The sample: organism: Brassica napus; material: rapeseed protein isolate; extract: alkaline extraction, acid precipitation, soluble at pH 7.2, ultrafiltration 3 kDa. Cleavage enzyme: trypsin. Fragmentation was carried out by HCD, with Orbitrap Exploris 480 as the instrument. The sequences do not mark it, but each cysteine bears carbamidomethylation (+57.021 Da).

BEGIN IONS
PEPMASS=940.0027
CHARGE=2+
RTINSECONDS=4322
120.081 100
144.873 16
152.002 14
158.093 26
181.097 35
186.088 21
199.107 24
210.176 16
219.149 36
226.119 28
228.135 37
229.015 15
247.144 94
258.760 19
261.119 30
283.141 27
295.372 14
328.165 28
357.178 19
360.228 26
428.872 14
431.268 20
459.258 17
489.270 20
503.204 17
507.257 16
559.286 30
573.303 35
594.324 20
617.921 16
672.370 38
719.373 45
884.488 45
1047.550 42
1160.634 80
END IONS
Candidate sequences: {"FVIEPQGLYLPTFLNAG": "high"}
Modifications: none | Molecular formula: C91H135N19O24 | Theoretical neutral mass: 1877.9927 Da | Matched intensity: 79% | Bonds covered: 7 of 16 | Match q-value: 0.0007 | Order not fixed by the main ion series: F1-V2, P5-L8, P11-L14, N15-G17
Peak labels: 120.081 is imm(F), 158.093 is int(QG-CO), 181.097 is int(PT-H2O), 186.088 is int(QG), 199.107 is int(PT), 219.149 is a2+, 226.119 is int(PQ), 228.135 is int(LN), 247.144 is b2+, 261.119 is y3+, 283.141 is int(PQG), 357.178 is y4-NH3+, 360.228 is b3+, 459.258 is int(LPTF), 489.270 is b4+, 559.286 is int(PQGLY), 573.303 is int(PTFLN), 672.370 is int(PQGLYL), 719.373 is y7+, 884.488 is b8+, 1047.550 is b9+, 1160.634 is b10+